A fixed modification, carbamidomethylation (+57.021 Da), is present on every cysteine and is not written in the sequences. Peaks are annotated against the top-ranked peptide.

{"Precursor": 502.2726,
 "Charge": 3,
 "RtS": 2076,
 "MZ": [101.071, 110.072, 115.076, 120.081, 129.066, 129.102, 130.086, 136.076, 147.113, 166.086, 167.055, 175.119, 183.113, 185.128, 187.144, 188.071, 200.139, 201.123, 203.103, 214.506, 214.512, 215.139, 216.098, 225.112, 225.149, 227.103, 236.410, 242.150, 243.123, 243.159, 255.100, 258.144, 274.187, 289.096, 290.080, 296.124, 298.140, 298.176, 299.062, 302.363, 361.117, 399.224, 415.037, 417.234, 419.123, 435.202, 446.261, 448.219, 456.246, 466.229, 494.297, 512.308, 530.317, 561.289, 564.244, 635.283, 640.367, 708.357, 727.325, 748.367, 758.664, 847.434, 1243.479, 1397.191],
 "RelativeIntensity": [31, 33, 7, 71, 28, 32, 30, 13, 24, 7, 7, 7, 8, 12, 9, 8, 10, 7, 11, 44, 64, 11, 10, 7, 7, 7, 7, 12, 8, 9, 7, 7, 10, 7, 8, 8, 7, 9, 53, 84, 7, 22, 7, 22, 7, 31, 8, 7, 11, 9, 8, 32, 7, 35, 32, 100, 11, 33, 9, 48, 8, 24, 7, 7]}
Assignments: y1 +K = 147.113, y3 +CQ = 435.202, y4 +E = 564.244, y5 +A = 635.283, y6 +I = 748.367, y7 +V = 847.434, b2 +TT = 203.103, b4 +LT = 417.234, b5 +L = 530.317, y1-H2O = 129.102, y1-NH3 = 130.086, y2-NH3 = 258.144, b3-H2O = 298.176, b4-H2O = 399.224, b5-H2O = 512.308, b6-H2O = 640.367, internal AEC = 361.117, Q immonium = 101.071
Assignment: TTLTLQVIAECQK [0.99]
Modifications: only the fixed ones
Elemental formula: C64H113N17O22S
Precursor mass error: -0.5 ppm
Explained intensity: 39%
Bond coverage: 9 of 12
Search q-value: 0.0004
Protein's organism: Legionella pneumophila
Stretches of unproven order: L3-T4, C11-Q12
Further peaks fit a co-eluting peptide: APESVQDAFDDAIK/3 at m/z 502.58, with b3 = 298.140, y4 = 446.261, y5 = 561.289, y6 = 708.357, b7 = 727.325

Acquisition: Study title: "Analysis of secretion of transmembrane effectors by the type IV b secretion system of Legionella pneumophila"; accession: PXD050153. Organism of origin: Legionella pneumophila. The protein sample was treated with trypsin for digestion. Recorded with HCD fragmentation (instrument: Q Exactive).